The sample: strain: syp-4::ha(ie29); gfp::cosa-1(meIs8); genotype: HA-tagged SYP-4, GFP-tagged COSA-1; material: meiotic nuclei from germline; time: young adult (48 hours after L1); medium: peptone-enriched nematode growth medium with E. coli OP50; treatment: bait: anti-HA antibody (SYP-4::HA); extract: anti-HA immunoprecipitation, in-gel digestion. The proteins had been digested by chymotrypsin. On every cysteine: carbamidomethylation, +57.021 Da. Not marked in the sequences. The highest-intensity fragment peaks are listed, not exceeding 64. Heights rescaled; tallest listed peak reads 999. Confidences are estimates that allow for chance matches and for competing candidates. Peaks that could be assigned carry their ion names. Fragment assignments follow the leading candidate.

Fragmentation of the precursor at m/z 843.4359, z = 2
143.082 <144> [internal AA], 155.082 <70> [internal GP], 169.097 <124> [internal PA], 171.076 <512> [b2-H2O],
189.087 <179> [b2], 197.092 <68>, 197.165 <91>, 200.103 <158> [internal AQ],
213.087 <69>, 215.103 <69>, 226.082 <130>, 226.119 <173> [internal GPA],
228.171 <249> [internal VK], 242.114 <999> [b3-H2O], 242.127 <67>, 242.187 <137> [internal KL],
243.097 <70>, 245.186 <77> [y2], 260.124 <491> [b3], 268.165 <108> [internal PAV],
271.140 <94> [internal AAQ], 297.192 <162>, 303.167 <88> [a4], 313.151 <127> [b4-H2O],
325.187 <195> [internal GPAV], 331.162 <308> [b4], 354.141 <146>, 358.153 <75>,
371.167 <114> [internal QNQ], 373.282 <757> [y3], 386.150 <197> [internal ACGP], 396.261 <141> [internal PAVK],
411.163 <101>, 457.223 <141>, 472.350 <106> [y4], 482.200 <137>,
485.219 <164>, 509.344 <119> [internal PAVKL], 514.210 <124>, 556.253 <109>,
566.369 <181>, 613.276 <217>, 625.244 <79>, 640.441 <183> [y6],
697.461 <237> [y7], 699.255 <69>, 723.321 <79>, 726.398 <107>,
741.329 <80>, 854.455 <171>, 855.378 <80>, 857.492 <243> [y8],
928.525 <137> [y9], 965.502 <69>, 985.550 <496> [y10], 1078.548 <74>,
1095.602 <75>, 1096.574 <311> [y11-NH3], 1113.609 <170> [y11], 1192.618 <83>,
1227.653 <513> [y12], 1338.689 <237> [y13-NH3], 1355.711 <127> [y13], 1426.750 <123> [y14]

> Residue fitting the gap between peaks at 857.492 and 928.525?
The match is alanine (A): gap 71.033, residue mass 71.037.

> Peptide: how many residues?
It contains 17 residues.

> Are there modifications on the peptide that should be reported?
Negative.

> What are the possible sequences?
1. STAAQNQGACGPAVKLL (confidence 99%)

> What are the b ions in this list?
b2, b3 and b4.